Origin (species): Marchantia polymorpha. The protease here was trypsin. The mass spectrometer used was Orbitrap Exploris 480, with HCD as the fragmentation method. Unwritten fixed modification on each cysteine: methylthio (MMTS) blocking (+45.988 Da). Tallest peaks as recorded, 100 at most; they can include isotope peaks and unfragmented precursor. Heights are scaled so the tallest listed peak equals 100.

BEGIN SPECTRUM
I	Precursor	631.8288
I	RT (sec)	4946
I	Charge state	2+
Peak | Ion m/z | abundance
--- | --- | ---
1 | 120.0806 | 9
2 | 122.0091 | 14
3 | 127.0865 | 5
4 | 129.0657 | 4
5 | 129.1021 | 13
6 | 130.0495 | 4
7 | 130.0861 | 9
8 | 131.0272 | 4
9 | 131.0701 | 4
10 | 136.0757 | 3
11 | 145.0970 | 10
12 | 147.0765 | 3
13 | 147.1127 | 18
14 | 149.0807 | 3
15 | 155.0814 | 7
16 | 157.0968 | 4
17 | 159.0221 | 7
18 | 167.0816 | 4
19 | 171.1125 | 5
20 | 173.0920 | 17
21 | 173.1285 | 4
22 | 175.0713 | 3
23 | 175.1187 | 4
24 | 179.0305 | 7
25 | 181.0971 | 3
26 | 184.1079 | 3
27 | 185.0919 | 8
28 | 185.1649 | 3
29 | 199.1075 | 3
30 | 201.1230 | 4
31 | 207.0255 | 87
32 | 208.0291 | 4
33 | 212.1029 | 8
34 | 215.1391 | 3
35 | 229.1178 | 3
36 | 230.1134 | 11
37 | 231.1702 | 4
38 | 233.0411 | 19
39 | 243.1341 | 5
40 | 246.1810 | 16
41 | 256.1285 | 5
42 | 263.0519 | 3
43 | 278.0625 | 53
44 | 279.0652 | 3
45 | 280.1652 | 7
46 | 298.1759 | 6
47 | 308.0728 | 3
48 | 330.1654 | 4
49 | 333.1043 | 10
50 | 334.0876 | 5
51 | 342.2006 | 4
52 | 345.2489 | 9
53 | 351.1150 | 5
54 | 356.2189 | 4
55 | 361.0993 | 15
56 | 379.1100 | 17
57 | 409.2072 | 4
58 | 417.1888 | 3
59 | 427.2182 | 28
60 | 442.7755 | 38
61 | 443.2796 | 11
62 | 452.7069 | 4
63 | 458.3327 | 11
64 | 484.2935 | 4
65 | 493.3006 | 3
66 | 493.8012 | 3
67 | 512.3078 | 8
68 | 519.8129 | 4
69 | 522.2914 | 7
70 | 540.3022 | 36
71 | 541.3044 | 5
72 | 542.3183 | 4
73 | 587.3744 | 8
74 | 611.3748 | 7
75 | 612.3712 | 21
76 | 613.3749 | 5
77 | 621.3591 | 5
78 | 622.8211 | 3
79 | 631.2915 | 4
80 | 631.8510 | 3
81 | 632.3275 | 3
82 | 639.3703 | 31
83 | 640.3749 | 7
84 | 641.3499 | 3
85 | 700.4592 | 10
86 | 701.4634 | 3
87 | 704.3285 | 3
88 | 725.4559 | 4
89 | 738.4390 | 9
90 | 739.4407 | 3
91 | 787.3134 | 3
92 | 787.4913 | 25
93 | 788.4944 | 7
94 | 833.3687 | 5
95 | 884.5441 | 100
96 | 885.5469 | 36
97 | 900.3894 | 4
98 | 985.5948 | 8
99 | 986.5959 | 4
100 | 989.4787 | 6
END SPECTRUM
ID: CGATPSLELVVK
Estimated probability: 0.99
Could also be: none close
Error: +1.6 ppm
Precursor neutral mass: 1261.643 Da
Stretches of unproven order: C1-G2
Peaks accounted for: a1 at 122.0091, GA internal at 129.0657, y1-H2O at 129.1021, y1-NH3 at 130.0861, AT-CO internal at 145.0970, y1 at 147.1127, AT-H2O internal at 155.0814, PS-CO internal at 157.0968, PS-H2O internal at 167.0816, TP-CO internal at 171.1125, AT internal at 173.0920, SL-CO internal at 173.1285, a2 at 179.0305, TP-H2O internal at 181.0971, PS internal at 185.0919, TP internal at 199.1075, SL internal at 201.1230, b2 at 207.0255, b2 13C at 208.0291, GAT-H2O internal at 212.1029, LE-CO internal at 215.1391, GAT internal at 230.1134, LE internal at 243.1341, y2 at 246.1810, b3 at 278.0625, b3 13C at 279.0652, PSL-H2O internal at 280.1652, PSL internal at 298.1759, SLE internal at 330.1654, ELV internal at 342.2006, y3 at 345.2489, a4 at 351.1150, LEL internal at 356.2189, b4-H2O at 361.0993, b4 at 379.1100, PSLE internal at 427.2182, y8 2+ at 442.7755, y8 2+ 13C at 443.2796, y4 at 458.3327, y9-H2O 2+ at 484.2935, y9 2+ at 493.3006, y9 2+ 13C at 493.8012, y10-H2O 2+ at 519.8129, PSLEL internal at 540.3022, PSLEL internal 13C at 541.3044, y5 at 587.3744, p-H2O 2+ at 622.8211, PSLELV internal at 639.3703, PSLELV internal 13C at 640.3749, y6 at 700.4592, y6 13C at 701.4634, b8-H2O at 787.3134, y7 at 787.4913, y7 13C at 788.4944, y8 at 884.5441, y8 13C at 885.5469, b9-H2O at 900.3894, y9 at 985.5948, y9 13C at 986.5959